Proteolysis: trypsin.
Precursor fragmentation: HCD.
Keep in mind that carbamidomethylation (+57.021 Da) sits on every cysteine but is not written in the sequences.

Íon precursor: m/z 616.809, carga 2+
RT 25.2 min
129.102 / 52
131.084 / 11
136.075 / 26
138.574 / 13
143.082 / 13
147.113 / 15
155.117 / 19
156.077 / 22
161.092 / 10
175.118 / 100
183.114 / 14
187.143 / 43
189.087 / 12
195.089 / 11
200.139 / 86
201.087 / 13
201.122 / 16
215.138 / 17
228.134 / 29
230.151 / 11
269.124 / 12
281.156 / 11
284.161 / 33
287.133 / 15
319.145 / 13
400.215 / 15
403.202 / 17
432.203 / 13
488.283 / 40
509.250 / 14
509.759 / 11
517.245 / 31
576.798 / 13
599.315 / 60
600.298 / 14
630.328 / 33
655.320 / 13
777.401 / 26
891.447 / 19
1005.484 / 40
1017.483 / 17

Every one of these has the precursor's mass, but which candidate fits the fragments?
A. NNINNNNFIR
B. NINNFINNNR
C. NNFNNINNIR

Which one? B, NINNFINNNR. Matches (b and y ions) = 3 for A, 8 for B and 1 for C.

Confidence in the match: 0.99
Peaks accounted for: {"y1": 175.118, "a2": 200.139, "y8": 1005.484, "y5": 630.328, "y4": 517.245, "b2": 228.134, "y6": 777.401, "y7": 891.447, "y3": 403.202}